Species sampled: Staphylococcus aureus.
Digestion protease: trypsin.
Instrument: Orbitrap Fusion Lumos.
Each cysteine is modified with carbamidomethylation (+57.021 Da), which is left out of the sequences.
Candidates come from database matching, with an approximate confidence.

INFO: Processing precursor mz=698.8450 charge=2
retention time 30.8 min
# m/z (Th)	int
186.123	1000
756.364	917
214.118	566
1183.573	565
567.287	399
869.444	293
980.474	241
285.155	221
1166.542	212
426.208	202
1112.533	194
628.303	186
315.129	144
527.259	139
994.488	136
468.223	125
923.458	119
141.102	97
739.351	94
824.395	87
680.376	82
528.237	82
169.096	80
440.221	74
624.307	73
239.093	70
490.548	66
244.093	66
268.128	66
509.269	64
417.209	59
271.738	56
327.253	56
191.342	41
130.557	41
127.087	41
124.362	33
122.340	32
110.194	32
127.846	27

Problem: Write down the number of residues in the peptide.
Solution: 14 residues.

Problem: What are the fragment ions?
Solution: 186.123: a2; 214.118: b2; 244.093: internal DQ; 268.128: b3-17; 285.155: b3; 315.129: internal ADQ; 426.208: y4; 527.259: y5; 528.237: b5; 628.303: y6; 756.364: y8; 869.444: y9; 980.474: y10-17; 1112.533: y11; 1166.542: y12-17; 1183.573: y12

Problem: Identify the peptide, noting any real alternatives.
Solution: {"NVADQIGATTHVGN": "99%"}